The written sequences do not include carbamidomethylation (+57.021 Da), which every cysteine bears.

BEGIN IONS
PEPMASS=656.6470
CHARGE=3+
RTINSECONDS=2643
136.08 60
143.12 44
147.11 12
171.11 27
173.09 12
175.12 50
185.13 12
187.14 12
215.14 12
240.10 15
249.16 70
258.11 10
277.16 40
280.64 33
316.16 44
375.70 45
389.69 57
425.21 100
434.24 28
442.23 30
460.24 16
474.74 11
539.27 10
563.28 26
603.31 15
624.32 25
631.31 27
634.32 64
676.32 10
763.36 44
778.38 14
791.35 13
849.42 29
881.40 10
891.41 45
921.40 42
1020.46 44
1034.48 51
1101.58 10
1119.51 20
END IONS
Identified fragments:
ion	m/z
int(AV-CO)	143.12
int(AV)	171.11
y(1)	175.12
int(EQ-H2O)	240.10
int(EQ)	258.11
b(4)^2	280.64
b(5)^2	316.16
b(6)^2	389.69
b(7)^2	425.21
y(4)	434.24
b(8)^2	474.74
b(9)^2	539.27
y(5)	563.28
b(10)^2	603.31
b(5)	631.31
y(6)	634.32
y(7)	763.36
b(6)	778.38
b(7)	849.42
y(8)	891.41
y(9)	1020.46
y(10)	1119.51
Candidate: HWVHAFAVEQEAETGTR
Estimated probability: 0.90
Theoretical neutral mass: 1966.9286 Da; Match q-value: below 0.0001; Protein match: Hemin-degrading family protein (Pden_4202, A1B9S2); Neutral mass: 1966.919 Da; Order not shown by the fragments: H1-H4, T14-T16

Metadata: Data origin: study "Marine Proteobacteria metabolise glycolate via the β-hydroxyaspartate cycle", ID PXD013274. The specimen is from Paracoccus denitrificans PD1222. Experimental condition: strain: PD1222; material: cells; time: mid-exponential phase; extract: SDS lysate, tryptic peptides (SP3). Proteins were subjected to digestion with trypsin. The experiment used Q Exactive as its mass spectrometer.